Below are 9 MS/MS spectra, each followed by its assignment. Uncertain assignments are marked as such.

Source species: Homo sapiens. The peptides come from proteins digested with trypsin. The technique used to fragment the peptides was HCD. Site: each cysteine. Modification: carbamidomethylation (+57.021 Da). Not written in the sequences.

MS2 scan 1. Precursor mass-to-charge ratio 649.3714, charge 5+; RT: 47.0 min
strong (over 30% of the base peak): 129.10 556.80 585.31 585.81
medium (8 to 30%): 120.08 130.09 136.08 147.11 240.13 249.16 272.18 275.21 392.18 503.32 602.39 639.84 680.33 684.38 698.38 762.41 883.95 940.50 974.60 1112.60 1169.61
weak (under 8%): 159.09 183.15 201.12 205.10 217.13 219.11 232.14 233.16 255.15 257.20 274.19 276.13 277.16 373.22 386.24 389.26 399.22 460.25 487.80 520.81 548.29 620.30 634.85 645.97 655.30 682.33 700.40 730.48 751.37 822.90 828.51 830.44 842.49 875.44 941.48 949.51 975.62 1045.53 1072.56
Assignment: RLIGRTWNDPSVQQDIKFLPFKVVEKK isolated at M+1
Certainty: 90%
Could also be: -
Elemental formula: C150H241N41O39; Measured neutral mass: 3241.821 Da (M+1 peak); Residues whose order the peaks leave open: R1-D9, P10-V12, Q14-D15, K17-L19, P20-F21, V24-E25
Ion assignments: 120.08 = immonium F, 129.10 = y1-H2O, 130.09 = y1-NH3, 147.11 = y1, 159.09 = immonium W, 257.20 = y2-H2O, 275.21 = y2, 373.22 = internal-PFK, 386.24 = y3-H2O, 389.26 = internal-IKF, 487.80 = y8^2+, 503.32 = y4, 548.29 = b9-NH3^2+, 556.80 = b9^2+, 602.39 = y5, 639.84 = b11-H2O^2+, 655.30 = internal-PSVQQD, 698.38 = b12^2+, 700.40 = internal-PFKVVE, 730.48 = y6, 762.41 = b13^2+, 875.44 = b15-NH3^2+, 883.95 = b15^2+, 940.50 = b16^2+, 974.60 = y8, 1112.60 = b9

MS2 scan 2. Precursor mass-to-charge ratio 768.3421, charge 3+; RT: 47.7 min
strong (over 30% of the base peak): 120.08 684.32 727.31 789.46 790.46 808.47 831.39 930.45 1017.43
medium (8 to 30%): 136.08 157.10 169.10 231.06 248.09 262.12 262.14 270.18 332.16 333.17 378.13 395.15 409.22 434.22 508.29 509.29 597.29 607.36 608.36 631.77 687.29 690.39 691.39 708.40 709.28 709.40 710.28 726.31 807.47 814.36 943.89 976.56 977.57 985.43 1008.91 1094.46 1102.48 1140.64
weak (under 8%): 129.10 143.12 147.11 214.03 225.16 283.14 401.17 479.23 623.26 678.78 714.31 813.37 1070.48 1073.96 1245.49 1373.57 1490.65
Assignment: VGIFN(+0.98)CHGMGGNQVFSYTADK
Certainty: 70%
Could also be: VGIFNCHGMGGN(+0.98)QVFSYTADK (confidence 30%)
Same sequence; the site is what is uncertain.
Measured neutral mass: 2302.004 Da
Ion assignments for the leading candidate: 120.08 = immonium F, 129.10 = a2, 136.08 = immonium Y, 147.11 = y1, 157.10 = b2, 262.14 = y2, 270.18 = b3, 333.17 = y3, 434.22 = y4, 597.29 = y5, 623.26 = b12^2+, 678.78 = b13-NH3^2+, 684.32 = y6, 687.29 = b13^2+, 813.37 = y7-H2O, 814.36 = y7-NH3, 831.39 = y7, 930.45 = y8, 943.89 = y17^2+, 1008.91 = y18-NH3^2+, 1017.43 = b9, 1073.96 = y19^2+, 1102.48 = y20^2+, 1373.57 = b13

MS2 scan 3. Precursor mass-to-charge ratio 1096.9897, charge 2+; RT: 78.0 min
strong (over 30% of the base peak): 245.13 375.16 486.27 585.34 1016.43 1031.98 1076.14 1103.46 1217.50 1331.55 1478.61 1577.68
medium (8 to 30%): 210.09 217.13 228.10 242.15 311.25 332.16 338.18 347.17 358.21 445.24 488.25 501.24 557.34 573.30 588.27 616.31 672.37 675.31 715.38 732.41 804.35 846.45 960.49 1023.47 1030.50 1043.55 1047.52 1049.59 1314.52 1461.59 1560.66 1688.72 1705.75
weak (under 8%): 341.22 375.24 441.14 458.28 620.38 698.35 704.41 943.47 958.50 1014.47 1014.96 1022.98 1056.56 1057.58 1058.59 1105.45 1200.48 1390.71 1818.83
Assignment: (+43.01)-SPFLQVFNNSPDESSYYR
Certainty: 99%
Could also be: -
Elemental formula: C98H137N25O33; Measured neutral mass: 2191.965 Da; Residues whose order the peaks leave open: P11-D12, Y17-R18
Ion assignments: 210.09 = b2-H2O, 217.13 = internal-PF-CO, 228.10 = b2, 242.15 = internal-LQ, 245.13 = internal-PF, 338.18 = y2, 341.22 = internal-LQV, 347.17 = a3, 358.21 = internal-PFL, 375.16 = b3, 486.27 = internal-PFLQ, 488.25 = b4, 501.24 = y3, 585.34 = internal-PFLQV, 588.27 = y4, 616.31 = b5, 675.31 = y5, 698.35 = b6-NH3, 715.38 = b6, 732.41 = internal-PFLQVF, 804.35 = y6, 1016.43 = y8, 1022.98 = y17-H2O^2+, 1023.47 = y17-NH3^2+, 1031.98 = y17^2+, 1103.46 = y9, 1200.48 = y10-NH3, 1217.50 = y10, 1314.52 = y11-NH3, 1331.55 = y11, 1461.59 = y12-NH3, 1478.61 = y12, 1560.66 = y13-NH3, 1577.68 = y13, 1688.72 = y14-NH3, 1705.75 = y14, 1818.83 = y15

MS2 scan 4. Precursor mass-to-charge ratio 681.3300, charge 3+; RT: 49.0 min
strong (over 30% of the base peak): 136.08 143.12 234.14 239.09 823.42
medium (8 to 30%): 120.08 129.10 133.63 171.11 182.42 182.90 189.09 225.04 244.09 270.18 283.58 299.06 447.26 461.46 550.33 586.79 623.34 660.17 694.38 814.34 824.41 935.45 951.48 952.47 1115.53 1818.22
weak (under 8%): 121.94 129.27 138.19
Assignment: GIVDQSQQAYQ(+0.98)EAFEISK
Certainty: 60%
Could also be: GIVDQSQQ(+0.98)AYQEAFEISK (confidence 10%); GIVDQSQ(+0.98)QAYQEAFEISK (confidence 10%); GIVDQ(+0.98)SQQAYQEAFEISK (confidence 5%)
Same sequence; the site is what is uncertain.
Measured neutral mass: 2040.968 Da
Ion assignments for the leading candidate: 120.08 = immonium F, 129.10 = y1-H2O, 136.08 = immonium Y, 143.12 = a2, 171.11 = b2, 234.14 = y2, 244.09 = internal-DQ, 270.18 = b3, 623.34 = y5, 694.38 = y6, 823.42 = y7, 952.47 = y8, 1115.53 = y9

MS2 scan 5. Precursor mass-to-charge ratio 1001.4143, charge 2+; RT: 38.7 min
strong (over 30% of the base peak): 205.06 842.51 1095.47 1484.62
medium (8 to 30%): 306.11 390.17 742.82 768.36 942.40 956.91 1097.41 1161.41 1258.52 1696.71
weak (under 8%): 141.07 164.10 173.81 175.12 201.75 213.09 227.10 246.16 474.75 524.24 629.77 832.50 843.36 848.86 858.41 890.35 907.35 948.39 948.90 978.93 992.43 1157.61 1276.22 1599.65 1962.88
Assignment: M(+15.99)GTPDPEYPDDYSQGGTR
Certainty: 90%
Could also be: -
Elemental formula: C83H120N22O34S; Measured neutral mass: 2000.814 Da; Residues whose order the peaks leave open: M1-G2, P6-E7, P9-D11, Y12-T17
Ion assignments: 141.07 = b2-CH4SO, 175.12 = y1, 205.06 = b2, 213.09 = internal-PD, 227.10 = internal-PE, 306.11 = b3, 390.17 = internal-PEY, 629.77 = y11^2+, 742.82 = y13^2+, 768.36 = y7, 848.86 = y15^2+, 907.35 = b8, 1095.47 = y10, 1258.52 = y11, 1484.62 = y13, 1599.65 = y14, 1696.71 = y15

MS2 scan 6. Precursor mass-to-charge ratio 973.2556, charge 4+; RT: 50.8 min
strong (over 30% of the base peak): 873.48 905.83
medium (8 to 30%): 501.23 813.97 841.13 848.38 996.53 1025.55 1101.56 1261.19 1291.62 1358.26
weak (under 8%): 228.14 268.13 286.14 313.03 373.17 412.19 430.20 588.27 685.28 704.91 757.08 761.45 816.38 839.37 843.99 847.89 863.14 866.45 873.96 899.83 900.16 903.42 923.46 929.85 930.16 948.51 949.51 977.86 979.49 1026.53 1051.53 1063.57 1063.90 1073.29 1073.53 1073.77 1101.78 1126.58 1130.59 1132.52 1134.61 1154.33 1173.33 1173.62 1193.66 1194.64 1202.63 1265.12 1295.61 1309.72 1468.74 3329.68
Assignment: (+42.01)-ATASGASDLSGSGAPPPGVGAQAAAAAEEEEREVVRVRVK
Certainty: 90%
Could also be: -
Elemental formula: C162H269N51O60; Measured neutral mass: 3888.993 Da; Residues whose order the peaks leave open: A1-A3, D8-L9, G11-S12, G13-A14, P17-V19, G20-K40
Ion assignments: 228.14 = internal-VGA, 268.13 = b3-H2O, 286.14 = b3, 373.17 = b4, 412.19 = b5-H2O, 430.20 = b5, 501.23 = b6, 588.27 = b7, 685.28 = b8-H2O, 816.38 = b9, 841.13 = y24^3+, 873.48 = y25^3+, 903.42 = b10, 905.83 = y26^3+, 948.51 = y28^3+, 996.53 = y30^3+, 1025.55 = y31^3+, 1101.56 = y33^3+, 1130.59 = y34^3+, 1134.61 = y21^2+, 1261.19 = y24^2+, 1309.72 = y25^2+, 1358.26 = y26^2+

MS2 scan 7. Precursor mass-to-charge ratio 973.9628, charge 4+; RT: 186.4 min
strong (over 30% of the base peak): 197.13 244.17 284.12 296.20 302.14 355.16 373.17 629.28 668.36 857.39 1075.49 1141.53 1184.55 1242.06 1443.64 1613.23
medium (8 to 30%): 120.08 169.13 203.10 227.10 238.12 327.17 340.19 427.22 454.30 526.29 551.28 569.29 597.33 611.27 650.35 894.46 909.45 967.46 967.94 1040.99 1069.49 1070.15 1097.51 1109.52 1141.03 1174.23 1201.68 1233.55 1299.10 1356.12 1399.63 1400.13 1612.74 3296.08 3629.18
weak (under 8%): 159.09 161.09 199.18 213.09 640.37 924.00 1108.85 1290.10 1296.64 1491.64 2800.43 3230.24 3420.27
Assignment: ETAAPVVPELSSDIDSSNFDDIEDDKGDVETFPIPK isolated at M+1
Certainty: 90%
Could also be: -
Elemental formula: C169H259N39O66; Measured neutral mass: 3891.822 Da (M+1 peak); Residues whose order the peaks leave open: E1-A3, P8-E9, L10-S11, N18-D20, D21-F32, P33-I34, P35-K36
Ion assignments: 120.08 = immonium F, 169.13 = internal-PV-CO, 197.13 = internal-PV, 203.10 = a2, 213.09 = b2-H2O, 227.10 = internal-PE, 244.17 = y2, 284.12 = b3-H2O, 296.20 = internal-PVV, 302.14 = b3, 340.19 = internal-PEL, 355.16 = b4-H2O, 373.17 = b4, 427.22 = internal-PELS, 454.30 = y4, 551.28 = b6-H2O, 569.29 = b6, 629.28 = internal-PELSSD, 640.37 = a7, 650.35 = b7-H2O, 668.36 = b7, 894.46 = b9, 909.45 = y16^2+, 1075.49 = y29^3+, 1097.51 = y19^2+, 1141.03 = y20^2+, 1141.53 = y31^3+, 1184.55 = y21^2+, 1233.55 = y22-NH3^2+, 1242.06 = y22^2+, 1296.64 = b13, 1356.12 = y24^2+, 1399.63 = y25^2+, 1400.13 = y25^2+ isotope, 1612.74 = y29^2+, 1613.23 = y29^2+ isotope

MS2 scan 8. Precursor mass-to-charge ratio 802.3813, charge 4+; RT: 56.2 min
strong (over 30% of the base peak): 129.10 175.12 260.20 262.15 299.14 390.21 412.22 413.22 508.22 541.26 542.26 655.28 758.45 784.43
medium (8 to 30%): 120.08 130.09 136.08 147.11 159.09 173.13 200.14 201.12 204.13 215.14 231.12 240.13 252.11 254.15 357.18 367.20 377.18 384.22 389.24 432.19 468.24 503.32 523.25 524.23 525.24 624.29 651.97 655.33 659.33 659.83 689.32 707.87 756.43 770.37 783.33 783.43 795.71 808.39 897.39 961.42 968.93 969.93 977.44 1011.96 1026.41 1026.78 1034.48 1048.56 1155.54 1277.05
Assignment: KHNLCGESEKEQIREDILENQFMDSR isolated at M+1
Certainty: 80%
Could also be: KHN(+0.98)LCGESEKEQIREDILENQFMDSR (confidence 10%)
Measured neutral mass: 3205.496 Da (M+1 peak)
Ion assignments for the leading candidate: 120.08 = immonium F, 175.12 = y1, 262.15 = y2, 357.18 = internal-LEN, 377.18 = y3, 508.22 = y4, 651.97 = b16^3+, 655.28 = y5, 770.37 = b19^3+, 783.33 = y6, 808.39 = b20^3+, 897.39 = y7, 968.93 = b16-NH3^2+, 977.44 = b16^2+, 1011.96 = y16^2+, 1026.41 = y8

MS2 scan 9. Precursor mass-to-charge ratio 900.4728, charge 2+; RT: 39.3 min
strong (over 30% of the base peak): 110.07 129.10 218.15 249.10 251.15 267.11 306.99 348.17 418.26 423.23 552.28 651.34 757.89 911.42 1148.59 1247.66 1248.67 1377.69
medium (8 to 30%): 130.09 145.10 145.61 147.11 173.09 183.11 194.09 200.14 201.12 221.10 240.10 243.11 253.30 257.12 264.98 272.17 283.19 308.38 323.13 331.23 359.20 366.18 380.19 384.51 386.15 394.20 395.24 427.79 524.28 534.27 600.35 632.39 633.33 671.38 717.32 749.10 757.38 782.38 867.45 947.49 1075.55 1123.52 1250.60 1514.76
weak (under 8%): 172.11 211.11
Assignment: TAIHEVMEQQTISIAK isolated at M+1
Certainty: 90%
Could also be: -
Elemental formula: C77H131N21O26S; Measured neutral mass: 1798.931 Da (M+1 peak); Residues whose order the peaks leave open: T1-A2, T11-I12
Ion assignments: 110.07 = immonium H, 129.10 = y1-H2O, 130.09 = y1-NH3, 145.10 = a2, 147.11 = y1, 173.09 = b2, 200.14 = y2-H2O, 201.12 = y2-NH3, 218.15 = y2, 249.10 = internal-HE-H2O, 251.15 = internal-IH, 257.12 = internal-QQ, 267.11 = internal-HE, 331.23 = y3, 348.17 = internal-HEV-H2O, 366.18 = internal-HEV, 380.19 = internal-IHE, 395.24 = a4, 418.26 = y4, 423.23 = b4, 524.28 = a5, 534.27 = b5-H2O, 552.28 = b5, 632.39 = y6, 633.33 = b6-H2O, 651.34 = b6, 757.38 = y13^2+, 757.89 = y13^2+ isotope, 782.38 = b7, 911.42 = b8, 1148.59 = y10, 1247.66 = y11, 1248.67 = y11 isotope